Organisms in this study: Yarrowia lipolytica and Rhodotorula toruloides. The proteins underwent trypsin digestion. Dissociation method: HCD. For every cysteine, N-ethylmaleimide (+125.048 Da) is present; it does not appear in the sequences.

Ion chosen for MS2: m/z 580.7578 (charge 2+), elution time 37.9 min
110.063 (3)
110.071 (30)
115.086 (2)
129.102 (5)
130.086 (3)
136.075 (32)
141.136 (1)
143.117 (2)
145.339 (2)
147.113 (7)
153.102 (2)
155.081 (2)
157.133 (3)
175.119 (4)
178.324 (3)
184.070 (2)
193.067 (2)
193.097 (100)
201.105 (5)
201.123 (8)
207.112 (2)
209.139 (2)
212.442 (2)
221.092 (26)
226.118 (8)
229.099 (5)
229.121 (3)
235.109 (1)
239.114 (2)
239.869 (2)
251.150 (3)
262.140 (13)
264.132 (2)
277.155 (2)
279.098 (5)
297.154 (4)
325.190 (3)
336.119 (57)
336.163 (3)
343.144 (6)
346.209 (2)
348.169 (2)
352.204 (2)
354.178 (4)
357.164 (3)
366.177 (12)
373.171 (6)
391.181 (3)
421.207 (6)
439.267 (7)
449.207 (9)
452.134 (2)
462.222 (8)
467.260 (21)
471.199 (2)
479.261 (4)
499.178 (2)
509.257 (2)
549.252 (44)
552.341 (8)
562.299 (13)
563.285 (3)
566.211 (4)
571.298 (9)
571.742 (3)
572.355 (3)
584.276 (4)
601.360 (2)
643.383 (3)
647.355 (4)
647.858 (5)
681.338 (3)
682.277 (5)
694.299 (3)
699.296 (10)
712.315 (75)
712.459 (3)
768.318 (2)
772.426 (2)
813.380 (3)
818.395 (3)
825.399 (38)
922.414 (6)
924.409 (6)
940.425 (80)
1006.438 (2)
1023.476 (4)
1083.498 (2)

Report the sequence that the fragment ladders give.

With a charge of 2+, the precursor at m/z 580.7578 amounts to 1159.501 Da as a neutral molecule.

For the y series, read from the C-terminus and start from water plus a proton (19.018):
y1 147.113: +128.095 = K
y2 262.140: +115.027 = D
y3 391.181: +129.041 = E
y4 462.222: +71.041 = A
y5 549.252: +87.030 = S
y6 712.315: +163.063 = Y
y7 825.399: +113.084 = L/I
y8 940.425: +115.026 = D
From the final y ion to the whole peptide (MH+): 220.08 = tentatively G + Y, order unknown

b series, read from the N-terminus, starting from a proton (1.007):
b2 221.092: +220.085 = tentatively G + Y, order unknown
b3 336.119: +115.027 = D
b4 449.207: +113.088 = L/I
b6 699.296: +250.089 = tentatively S + Y, order unknown

Putting the steps together: [220.085 Da]DLYSAEDK. This is not a full sequence. Read L as L or I.

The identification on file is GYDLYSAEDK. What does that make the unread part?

Gap 220.085 -> GY (220.085)
The peptide's calculated mass is 1159.503 Da.

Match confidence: very strong, 99%
Peaks accounted for: 147.113 y1 | 262.140 y2 | 391.181 y3 | 462.222 y4 | 549.252 y5 | 712.315 y6 | 825.399 y7 | 940.425 y8 | 221.092 b2 | 336.119 b3 | 449.207 b4 | 699.296 b6 | 129.102 y1-H2O | 130.086 y1-NH3 | 373.171 y3-H2O | 694.299 y6-H2O | 922.414 y8-H2O | 193.097 a2 | 421.207 a4 | 277.155 int(LY) | 279.098 int(YD) | 136.075 immonium Y